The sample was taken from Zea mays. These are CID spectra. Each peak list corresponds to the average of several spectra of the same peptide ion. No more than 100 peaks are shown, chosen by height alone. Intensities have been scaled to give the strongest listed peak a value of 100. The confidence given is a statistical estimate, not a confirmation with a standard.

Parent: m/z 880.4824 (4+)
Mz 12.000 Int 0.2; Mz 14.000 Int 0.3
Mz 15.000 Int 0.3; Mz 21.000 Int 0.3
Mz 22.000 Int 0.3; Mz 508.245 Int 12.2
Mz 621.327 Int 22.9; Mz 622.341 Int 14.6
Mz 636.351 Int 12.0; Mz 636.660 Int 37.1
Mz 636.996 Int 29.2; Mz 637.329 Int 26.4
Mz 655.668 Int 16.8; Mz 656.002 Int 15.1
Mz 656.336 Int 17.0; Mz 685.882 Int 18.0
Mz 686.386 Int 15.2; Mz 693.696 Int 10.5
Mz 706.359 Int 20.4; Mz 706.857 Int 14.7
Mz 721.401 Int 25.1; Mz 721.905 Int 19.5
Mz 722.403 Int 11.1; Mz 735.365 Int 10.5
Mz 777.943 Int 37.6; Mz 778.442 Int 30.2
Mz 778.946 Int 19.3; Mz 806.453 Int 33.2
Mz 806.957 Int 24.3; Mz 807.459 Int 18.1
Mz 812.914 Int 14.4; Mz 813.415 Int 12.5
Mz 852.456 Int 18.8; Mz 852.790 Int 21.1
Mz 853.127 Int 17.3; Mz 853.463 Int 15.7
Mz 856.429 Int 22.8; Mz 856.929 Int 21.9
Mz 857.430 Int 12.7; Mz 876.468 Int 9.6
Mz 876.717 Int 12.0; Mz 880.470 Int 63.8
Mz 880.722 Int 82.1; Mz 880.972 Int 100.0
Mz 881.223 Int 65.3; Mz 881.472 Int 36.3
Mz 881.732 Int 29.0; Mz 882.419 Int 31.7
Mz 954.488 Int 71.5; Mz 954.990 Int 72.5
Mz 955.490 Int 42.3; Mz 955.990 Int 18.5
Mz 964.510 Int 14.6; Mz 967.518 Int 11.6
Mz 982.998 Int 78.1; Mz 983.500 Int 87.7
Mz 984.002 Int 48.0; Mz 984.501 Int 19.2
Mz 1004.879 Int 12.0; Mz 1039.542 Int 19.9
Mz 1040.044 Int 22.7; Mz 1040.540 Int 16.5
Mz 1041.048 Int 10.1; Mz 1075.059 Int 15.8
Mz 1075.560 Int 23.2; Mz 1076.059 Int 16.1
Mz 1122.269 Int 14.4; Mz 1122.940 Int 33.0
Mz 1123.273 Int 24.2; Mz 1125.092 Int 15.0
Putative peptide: GPPQQINTKPPIVALGPVSNVSSPIAVNAERPDR (fairly confident)
Modifications: none | Elemental formula: C154H256N46O48 | Calculated monoisotopic mass: 3517.9005 Da | Share of listed intensity explained: 87% | Cleavages seen: 13 of 33 | Residues whose order the peaks leave open: G1-P2, P3-Q5, T8-K9, P10-I12, P17-V18, N20-V21, S22-R34
Labelled peaks: b5 508.25, b6 621.33, b6 iso1 622.34, b12(2+) 636.35, y18(3+) 636.66, y18(3+) iso1 637.00, y18(3+) iso2 637.33, y19(3+) 655.67, y19(3+) iso1 656.00, y19(3+) iso2 656.34, b13(2+) 685.88, b13(2+) iso1 686.39, y13(2+) 706.36, y13(2+) iso1 706.86, b14(2+) 721.40, b14(2+) iso1 721.91, b14(2+) iso2 722.40, b7 735.37, b15(2+) 777.94, b15(2+) iso1 778.44, b15(2+) iso2 778.95, b16(2+) 806.45, b16(2+) iso1 806.96, b16(2+) iso2 807.46, y15(2+) 812.91, y15(2+) iso1 813.42, y25(3+) 852.46, y25(3+) iso1 852.79, y25(3+) iso2 853.13, y25(3+) iso3 853.46, y16(2+) 856.43, y16(2+) iso1 856.93, y16(2+) iso2 857.43, parent(4+) 880.47, parent(4+) iso1 880.72, parent(4+) iso2 880.97, parent(4+) iso3 881.22, y18(2+) 954.49, y18(2+) iso1 954.99, y18(2+) iso2 955.49, y18(2+) iso3 955.99, b9 964.51, y19(2+) 983.00, y19(2+) iso1 983.50, y19(2+) iso2 984.00, y19(2+) iso3 984.50, y20(2+) 1039.54, y20(2+) iso1 1040.04, y20(2+) iso2 1040.54, y20(2+) iso3 1041.05, y21(2+) 1075.06, y21(2+) iso1 1075.56, y21(2+) iso2 1076.06, y32(3+) 1122.27